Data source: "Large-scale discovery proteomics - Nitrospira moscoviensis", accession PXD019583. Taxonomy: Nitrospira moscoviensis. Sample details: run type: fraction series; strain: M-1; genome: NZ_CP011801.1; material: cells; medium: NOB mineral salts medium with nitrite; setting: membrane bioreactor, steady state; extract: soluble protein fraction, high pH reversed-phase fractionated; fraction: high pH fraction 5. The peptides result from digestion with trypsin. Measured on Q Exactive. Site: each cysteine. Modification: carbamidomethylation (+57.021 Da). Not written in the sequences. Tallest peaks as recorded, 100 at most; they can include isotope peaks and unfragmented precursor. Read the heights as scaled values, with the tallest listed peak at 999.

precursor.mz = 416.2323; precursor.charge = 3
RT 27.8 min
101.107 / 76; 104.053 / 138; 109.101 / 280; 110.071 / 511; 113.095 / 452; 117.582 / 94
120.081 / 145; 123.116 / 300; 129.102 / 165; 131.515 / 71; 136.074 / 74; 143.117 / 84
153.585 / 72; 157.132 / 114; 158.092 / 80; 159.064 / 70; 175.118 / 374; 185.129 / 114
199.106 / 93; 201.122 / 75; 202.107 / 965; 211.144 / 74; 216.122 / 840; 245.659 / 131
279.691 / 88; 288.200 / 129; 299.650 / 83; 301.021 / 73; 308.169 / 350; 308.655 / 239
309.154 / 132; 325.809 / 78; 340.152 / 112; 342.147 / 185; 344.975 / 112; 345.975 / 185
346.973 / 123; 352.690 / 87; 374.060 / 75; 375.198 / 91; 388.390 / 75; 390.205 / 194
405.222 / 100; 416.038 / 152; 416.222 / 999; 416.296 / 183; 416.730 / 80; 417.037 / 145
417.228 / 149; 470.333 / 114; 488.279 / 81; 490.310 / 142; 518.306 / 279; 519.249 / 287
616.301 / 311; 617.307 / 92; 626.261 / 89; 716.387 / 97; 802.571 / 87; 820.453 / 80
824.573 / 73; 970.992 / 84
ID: LGHPLIPEQSR
Conf.: secure, 99%
Close rivals: none found
Modifications: none | Calculated monoisotopic mass: 1245.6830 Da | Error: -6.3 ppm | Explained intensity: 29% | Backbone bonds with an ion: 7 of 10 | Neutral mass: 1245.675 Da | Order not shown by the fragments: L1-H3, Q9-S10
Identified fragments:
- H immonium, 110.07
- a2, 143.12
- y1-17, 158.09
- y1, 175.12
- y5-18^2+, 299.65
- b3, 308.17
- y5^2+, 308.66
- y5^2+ 13C, 309.15
- y3, 390.21
- b4, 405.22
- a5, 490.31
- b5, 518.31
- y4, 519.25
- y5, 616.30
- y5 13C, 617.31